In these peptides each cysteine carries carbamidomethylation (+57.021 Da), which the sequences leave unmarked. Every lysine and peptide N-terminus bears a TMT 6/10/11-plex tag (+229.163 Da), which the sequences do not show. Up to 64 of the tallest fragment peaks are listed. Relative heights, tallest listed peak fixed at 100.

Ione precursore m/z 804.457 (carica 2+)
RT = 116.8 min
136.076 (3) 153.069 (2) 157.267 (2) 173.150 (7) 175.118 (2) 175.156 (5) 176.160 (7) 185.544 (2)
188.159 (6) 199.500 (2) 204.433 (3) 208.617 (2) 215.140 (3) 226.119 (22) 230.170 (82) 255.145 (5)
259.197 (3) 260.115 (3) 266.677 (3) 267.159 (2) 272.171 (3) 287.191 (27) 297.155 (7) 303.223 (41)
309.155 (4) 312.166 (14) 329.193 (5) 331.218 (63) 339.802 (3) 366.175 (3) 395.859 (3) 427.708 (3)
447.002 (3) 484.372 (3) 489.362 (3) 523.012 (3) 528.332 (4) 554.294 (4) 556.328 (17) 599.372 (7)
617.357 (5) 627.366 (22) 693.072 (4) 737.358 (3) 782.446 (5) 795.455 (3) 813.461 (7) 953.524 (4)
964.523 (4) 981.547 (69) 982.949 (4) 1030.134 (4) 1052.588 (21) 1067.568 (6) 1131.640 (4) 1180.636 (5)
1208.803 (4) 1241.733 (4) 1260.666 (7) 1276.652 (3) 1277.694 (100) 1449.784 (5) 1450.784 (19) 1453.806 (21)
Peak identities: 175.118 y1 +R; 272.171 y2 +P; 329.193 y3 +G; 813.461 y8; 981.547 y10 +PA; 1052.588 y11 +A; 1277.694 y13 +PQ; 331.218 b1 +T; 556.328 b3 +PQ; 627.366 b4 +A; 795.455 b6 +PA; 953.524 b8 +SA; 1067.568 b9 +N; 255.145 y2-NH3; 312.166 y3-NH3; 964.523 y10-NH3; 1260.666 y13-NH3; 303.223 a1; 528.332 a3; 599.372 a4; 226.119 internal PQ; 297.155 internal PQA; 554.294 internal PASANL; 230.170 tag ion
Proposed peptides:
1. TPQAPASANLVGPR, 99%
Modified residues: only the fixed ones
Chemical formula: C67[13C]4H119N20[15N]O21
Calculated mass: 1606.8994 Da
Backbone bonds with an ion: 9 of 13
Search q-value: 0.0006
Protein match: Serine/arginine repetitive matrix protein 2 (SRRM2, Q9UQ35)
Location: 2329-2342
Taxon: Homo sapiens
Neutral mass: 1606.899 Da

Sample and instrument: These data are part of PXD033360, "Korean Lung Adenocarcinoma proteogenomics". The biological material was derived from Homo sapiens. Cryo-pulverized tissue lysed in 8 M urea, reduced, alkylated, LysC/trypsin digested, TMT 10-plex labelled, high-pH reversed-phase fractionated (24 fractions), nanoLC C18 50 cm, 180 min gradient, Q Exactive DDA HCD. Sample conditions: material: lung tissue; clinical group: never-smoker lung adenocarcinoma without EGFR or ALK alteration; extract: tryptic peptides, high-pH reversed-phase fraction, global proteome; fraction: 15. Protease used: trypsin. Spectra from Q Exactive, fragmentation method HCD.